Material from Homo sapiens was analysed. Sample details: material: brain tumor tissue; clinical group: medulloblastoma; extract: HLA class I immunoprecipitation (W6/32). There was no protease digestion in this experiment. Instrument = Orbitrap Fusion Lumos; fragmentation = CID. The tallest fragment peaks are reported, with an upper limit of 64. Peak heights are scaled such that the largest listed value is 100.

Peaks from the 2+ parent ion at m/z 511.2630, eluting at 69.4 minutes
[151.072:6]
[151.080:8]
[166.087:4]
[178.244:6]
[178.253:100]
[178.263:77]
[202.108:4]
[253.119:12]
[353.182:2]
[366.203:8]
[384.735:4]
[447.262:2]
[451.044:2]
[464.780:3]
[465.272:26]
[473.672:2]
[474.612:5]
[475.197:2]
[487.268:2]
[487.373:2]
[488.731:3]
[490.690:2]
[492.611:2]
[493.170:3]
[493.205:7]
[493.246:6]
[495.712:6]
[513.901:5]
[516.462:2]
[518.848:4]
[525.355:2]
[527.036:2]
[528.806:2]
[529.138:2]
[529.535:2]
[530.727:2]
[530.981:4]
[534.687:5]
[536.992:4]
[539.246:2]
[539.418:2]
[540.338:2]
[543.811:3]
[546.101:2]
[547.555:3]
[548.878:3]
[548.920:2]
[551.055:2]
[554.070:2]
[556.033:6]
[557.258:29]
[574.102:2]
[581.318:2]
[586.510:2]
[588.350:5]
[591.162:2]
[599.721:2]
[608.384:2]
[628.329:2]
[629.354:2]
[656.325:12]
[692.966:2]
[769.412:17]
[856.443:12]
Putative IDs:
#1 EIQGEVLSF - confident
Mods: none
Elemental formula: C46H72N10O16
Theoretical neutral mass: 1020.5128 Da
Precursor mass error: -1.3 ppm
Intensity explained: 28%
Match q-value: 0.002
Protein: BAG family molecular chaperone regulator 5 (BAG5, Q9UL15)
Taxon: Homo sapiens
Measured neutral mass: 1020.511 Da
Annotation: 166.087 [y1], 253.119 [y2], 353.182 [b3-H2O], 366.203 [y3], 447.262 [y4-H2O], 465.272 [y4], 539.246 [b5-H2O], 557.258 [b5], 628.329 [a6], 656.325 [b6], 769.412 [b7], 856.443 [b8]